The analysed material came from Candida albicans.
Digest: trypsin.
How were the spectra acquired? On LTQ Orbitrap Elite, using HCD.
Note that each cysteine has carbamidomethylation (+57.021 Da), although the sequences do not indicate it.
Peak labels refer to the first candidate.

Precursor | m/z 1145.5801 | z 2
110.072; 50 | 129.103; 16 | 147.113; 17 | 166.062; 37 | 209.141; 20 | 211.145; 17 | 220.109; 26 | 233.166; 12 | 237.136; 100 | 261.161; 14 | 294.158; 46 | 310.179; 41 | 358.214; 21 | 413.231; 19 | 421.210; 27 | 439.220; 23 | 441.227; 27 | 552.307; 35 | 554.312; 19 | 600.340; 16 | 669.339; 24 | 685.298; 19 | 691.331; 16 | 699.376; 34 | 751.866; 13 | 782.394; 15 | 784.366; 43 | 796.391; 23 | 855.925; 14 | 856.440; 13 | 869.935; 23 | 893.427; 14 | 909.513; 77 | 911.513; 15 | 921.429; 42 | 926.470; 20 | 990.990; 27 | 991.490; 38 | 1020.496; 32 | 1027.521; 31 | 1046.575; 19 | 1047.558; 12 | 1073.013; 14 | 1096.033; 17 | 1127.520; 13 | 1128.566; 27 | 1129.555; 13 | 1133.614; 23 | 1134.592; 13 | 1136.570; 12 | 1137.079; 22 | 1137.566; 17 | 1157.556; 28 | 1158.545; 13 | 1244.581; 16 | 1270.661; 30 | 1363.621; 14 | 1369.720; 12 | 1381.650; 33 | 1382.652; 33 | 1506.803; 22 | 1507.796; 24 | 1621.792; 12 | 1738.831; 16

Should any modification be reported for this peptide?
Modifications to report: none.

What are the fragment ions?
  147.113 y1 +K
  310.179 y2 +Y
  439.220 y3 +E
  552.307 y4 +I
  699.376 y5 +F
  909.513 y7 +PL
  1046.575 y8 +H
  1133.614 y9 +S
  1270.661 y10 +H
  1369.720 y11 +V
  1506.803 y12 +H
  1621.792 y13 +D
  1027.521 y17++
  1096.033 y18++ +H
  237.136 b2 +VH
  294.158 b3 +G
  441.227 b4 +F
  554.312 b5 +L
  669.339 b6 +D
  784.366 b7 +D
  921.429 b8 +H
  1020.496 b9 +V
  1157.556 b10 +H
  1244.581 b11 +S
  1381.650 b12 +H
  691.331 b12++
  796.391 b14++ +PL
  1738.831 b15 +F
  869.935 b15++
  926.470 b16++ +I
  990.990 b17++ +E
  129.103 y1-H2O
  421.210 y3-H2O
  1363.621 b12-H2O
  209.141 a2
  413.231 a4
  893.427 a8
  1129.555 a10
  1136.570 precursor-H2O++
  1137.079 precursor-NH3++
  211.145 PL internal
  233.166 FL-CO internal
  261.161 FL internal
  358.214 PLF internal
  600.340 PLFIE internal
  110.072 imm H
  991.490 b17++ isotope
  1382.652 b12 isotope
  1507.796 y12 isotope

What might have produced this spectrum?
{"VHGFLDDHVHSHPLFIEYK": "99%"}

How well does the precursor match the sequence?
Since the calculated m/z is 1145.5738, the error works out to +5.5 ppm.

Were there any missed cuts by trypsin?
No missed cleavages.